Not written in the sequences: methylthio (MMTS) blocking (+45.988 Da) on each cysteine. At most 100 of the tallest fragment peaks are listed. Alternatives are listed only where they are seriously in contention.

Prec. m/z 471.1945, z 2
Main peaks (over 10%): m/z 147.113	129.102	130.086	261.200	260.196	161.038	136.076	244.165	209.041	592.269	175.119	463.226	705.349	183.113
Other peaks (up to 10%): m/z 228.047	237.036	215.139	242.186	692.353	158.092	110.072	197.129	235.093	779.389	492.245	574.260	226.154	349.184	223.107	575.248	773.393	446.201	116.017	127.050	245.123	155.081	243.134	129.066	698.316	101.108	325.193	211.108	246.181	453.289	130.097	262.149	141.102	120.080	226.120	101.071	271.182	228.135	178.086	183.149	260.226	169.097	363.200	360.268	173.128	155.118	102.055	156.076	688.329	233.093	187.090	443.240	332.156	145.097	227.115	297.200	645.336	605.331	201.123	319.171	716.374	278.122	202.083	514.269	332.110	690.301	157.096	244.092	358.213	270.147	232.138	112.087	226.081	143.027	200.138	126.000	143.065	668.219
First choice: SCLENSSR
Probability: 99%
Modified residues: only the fixed ones | Precursor error: +0.2 ppm | Cleavages seen: 6 of 7 | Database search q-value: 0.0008 | Protein match: DNA-directed RNA polymerase II subunit RPB2 (POLR2B, P30876) | Protein positions: 223-230 | Species: Homo sapiens | Measured neutral mass: 940.374 Da
Fragment assignments: 102.055 is imm E | 112.087 is imm R-NH3 | 158.092 is y1-NH3 | 175.119 is y1 | 209.041 is a2 | 237.036 is b2 | 245.123 is y2-NH3 | 262.149 is y2 | 332.110 is b3-H2O | 332.156 is y3-NH3 | 349.184 is y3 | 446.201 is y4-NH3 | 463.226 is y4 | 574.260 is y5-H2O | 575.248 is y5-NH3 | 592.269 is y5 | 688.329 is y6-NH3 | 705.349 is y6

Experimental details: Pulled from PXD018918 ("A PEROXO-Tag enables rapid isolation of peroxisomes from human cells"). The sample was prepared from Homo sapiens. The study introduces a peroxisome-targeted 3XHA epitope tag (PEROXO-Tag) and an anti-HA immunoprecipitation workflow for rapid isolation of peroxisomes from HEK293T cells, characterised by proteomics. Sample details: strain: HEK293T; material: whole-cell lysate; extract: none (whole-cell digest); pool: Control-PEROXO and HA-PEROXO cells combined, high pH fractionated. The sample was digested using trypsin. Spectrometer: Q Exactive HF-X.